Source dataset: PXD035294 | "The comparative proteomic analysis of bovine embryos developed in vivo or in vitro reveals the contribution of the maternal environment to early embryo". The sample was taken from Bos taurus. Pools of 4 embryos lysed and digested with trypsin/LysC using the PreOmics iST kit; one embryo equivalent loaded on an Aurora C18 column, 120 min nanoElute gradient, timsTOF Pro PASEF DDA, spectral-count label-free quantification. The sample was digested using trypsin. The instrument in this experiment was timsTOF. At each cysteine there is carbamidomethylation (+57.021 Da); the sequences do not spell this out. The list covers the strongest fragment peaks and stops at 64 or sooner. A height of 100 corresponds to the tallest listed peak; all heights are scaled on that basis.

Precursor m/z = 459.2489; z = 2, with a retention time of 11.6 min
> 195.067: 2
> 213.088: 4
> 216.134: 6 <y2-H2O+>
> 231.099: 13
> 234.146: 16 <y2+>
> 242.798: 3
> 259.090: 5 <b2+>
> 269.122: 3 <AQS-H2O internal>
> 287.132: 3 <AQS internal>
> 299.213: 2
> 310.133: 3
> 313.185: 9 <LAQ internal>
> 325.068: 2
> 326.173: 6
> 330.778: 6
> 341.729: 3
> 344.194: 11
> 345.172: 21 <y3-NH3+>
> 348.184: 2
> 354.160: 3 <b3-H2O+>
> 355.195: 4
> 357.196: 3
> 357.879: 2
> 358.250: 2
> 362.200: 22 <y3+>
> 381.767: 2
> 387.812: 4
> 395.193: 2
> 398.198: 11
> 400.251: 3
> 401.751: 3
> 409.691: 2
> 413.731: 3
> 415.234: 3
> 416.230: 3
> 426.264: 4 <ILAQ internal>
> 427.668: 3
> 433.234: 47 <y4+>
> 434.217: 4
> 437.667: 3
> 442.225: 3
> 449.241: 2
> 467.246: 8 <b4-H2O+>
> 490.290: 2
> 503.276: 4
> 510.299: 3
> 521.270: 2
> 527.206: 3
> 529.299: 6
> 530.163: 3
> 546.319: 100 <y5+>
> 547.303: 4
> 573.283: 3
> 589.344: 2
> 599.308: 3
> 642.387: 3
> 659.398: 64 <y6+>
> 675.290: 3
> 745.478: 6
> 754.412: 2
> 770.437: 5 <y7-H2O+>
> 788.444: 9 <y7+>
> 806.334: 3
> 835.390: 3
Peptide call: EEILAQSK - 0.99
Mods: none | Chemical formula: C39H68N10O15 | Monoisotopic mass: 916.4866 Da | Precursor mass error: -3.6 ppm | Matched intensity: 65% | Cleavages seen: 6 of 7 | Neutral mass: 916.483 Da